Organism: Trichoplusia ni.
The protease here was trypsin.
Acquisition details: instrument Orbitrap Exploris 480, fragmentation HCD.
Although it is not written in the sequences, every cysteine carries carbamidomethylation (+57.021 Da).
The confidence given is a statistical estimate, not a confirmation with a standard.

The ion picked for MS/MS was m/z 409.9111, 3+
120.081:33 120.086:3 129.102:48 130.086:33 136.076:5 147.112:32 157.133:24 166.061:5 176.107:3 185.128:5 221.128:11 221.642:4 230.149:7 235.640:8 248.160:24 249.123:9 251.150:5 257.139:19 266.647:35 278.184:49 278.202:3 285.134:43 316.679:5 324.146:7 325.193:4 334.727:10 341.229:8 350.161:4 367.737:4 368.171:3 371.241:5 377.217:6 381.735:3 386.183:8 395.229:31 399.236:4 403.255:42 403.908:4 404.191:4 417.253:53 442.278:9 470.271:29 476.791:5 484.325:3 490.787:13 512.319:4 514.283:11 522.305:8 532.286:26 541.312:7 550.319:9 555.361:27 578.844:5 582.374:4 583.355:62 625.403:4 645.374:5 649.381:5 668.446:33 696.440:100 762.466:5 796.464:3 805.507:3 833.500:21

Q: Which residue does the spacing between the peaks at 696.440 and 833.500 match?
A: Measured gap 137.060 versus residue mass 137.059: a match to histidine (H).

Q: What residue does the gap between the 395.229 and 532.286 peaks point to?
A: The gap comes to 137.057. The residue that fits is histidine (H), residue mass 137.059.

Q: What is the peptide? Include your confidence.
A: AIRELLHFTK
Match probability: 99%
Not ruled out: none

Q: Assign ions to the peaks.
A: 120.081 is imm(F), 129.102 is y1-H2O, 130.086 is y1-NH3, 147.112 is y1, 157.133 is a2, 185.128 is b2, 221.128 is int(FT-CO), 230.149 is y2-H2O, 235.640 is b4++, 248.160 is y2, 249.123 is int(FT), 251.150 is int(LH), 257.139 is int(HF-CO), 266.647 is y4++, 285.134 is int(HF), 341.229 is b3, 368.171 is int(HFT-H2O), 377.217 is y3-H2O, 386.183 is int(HFT), 395.229 is y3, 399.236 is int(IRE), 403.908 is precursor-H2O+++, 417.253 is b7++, 442.278 is a4, 470.271 is b4, 490.787 is b8++, 512.319 is int(IREL), 522.305 is y8++, 532.286 is y4, 541.312 is b9++, 555.361 is a5, 578.844 is y9++, 583.355 is b5, 645.374 is y5, 668.446 is a6, 696.440 is b6, 805.507 is a7, 833.500 is b7

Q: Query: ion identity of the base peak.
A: m/z 696.440 is due to b6, that is, the first 6 residues (AIRELL), charge 1+.

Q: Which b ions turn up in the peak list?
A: b2, b3, b4, b5, b6, b7, b8 and b9.